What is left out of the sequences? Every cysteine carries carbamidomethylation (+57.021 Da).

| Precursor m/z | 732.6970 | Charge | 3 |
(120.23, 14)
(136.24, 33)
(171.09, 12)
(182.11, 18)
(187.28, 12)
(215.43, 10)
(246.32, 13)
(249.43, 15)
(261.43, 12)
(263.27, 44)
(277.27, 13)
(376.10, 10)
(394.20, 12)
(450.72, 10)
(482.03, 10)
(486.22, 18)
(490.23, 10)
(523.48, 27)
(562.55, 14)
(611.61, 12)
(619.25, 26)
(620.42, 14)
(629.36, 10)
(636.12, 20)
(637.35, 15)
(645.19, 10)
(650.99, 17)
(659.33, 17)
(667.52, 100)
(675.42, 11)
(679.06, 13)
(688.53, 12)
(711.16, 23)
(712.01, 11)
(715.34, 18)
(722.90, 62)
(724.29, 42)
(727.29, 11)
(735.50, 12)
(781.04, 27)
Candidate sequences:
#1 DM[Oxidation]MELVQPSISGVDLDKFR (confidence 85%)
Mods: oxidation on M2; Monoisotopic mass: 2195.0602 Da; Mass error: +4.1 ppm; Share of listed intensity explained: 33%; Cleavages seen: 7 of 18; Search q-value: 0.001; Protein: Secretagogin (Scgn, Q91WD9); Location: 228-246; Organism: Mus musculus; Residues the ladder does not order: D1-M2, S9-R19
Fragment matches:
619.25  y11 2+
667.52  y12 2+
781.04  y14 2+
263.27  b2
394.20  b3
523.48  b4
735.50  b6
120.23  imm. F

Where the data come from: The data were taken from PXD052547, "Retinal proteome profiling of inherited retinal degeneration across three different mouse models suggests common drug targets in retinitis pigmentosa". The sample originates from Mus musculus. Experimental condition: material: retina; genotype: RhoP23H/WT heterozygous; health: retinitis pigmentosa model (autosomal dominant). Protease for the digest: trypsin. Instrument used: Orbitrap Fusion Lumos. Fragmentation used: HCD. Fragment m/z values are accurate only to about 0.5.